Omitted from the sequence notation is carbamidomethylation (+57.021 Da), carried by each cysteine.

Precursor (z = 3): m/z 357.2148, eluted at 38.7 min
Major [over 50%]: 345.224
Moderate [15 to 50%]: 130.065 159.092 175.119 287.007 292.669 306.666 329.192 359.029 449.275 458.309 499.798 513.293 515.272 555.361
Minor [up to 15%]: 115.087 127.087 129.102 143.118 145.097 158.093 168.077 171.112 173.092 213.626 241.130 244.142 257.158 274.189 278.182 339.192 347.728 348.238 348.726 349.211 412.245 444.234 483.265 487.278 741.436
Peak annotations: 175.119 -> y1 +R; 274.189 -> y2 +V; 345.224 -> y3 +A; 458.309 -> y4 +L; 555.361 -> y5 +P; 278.182 -> y5++; 741.436 -> y6 +W; 449.275 -> y7++ +R; 499.798 -> y8++ +T; 173.092 -> b2 +AT; 329.192 -> b3 +R; 515.272 -> b4 +W; 306.666 -> b5++ +P; 158.093 -> y1-NH3; 257.158 -> y2-NH3; 145.097 -> a2; 487.278 -> a4; 143.118 -> AV-CO internal; 171.112 -> AV internal; 444.234 -> TRW internal; 159.092 -> imm(W)
Peptide call: ATRWPLAVR (99%)
PTMs: none
Error: +3.1 ppm
Matched intensity: 65%
Cleavages seen: 8 of 8
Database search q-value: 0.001
Neutral mass: 1068.623 Da
Stretches of unproven order: none

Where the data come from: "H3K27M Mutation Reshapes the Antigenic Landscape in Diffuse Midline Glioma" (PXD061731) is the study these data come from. Sample species: Homo sapiens. Sample preparation did not include digestion with a protease. Instrument: Orbitrap Exploris 480, HCD.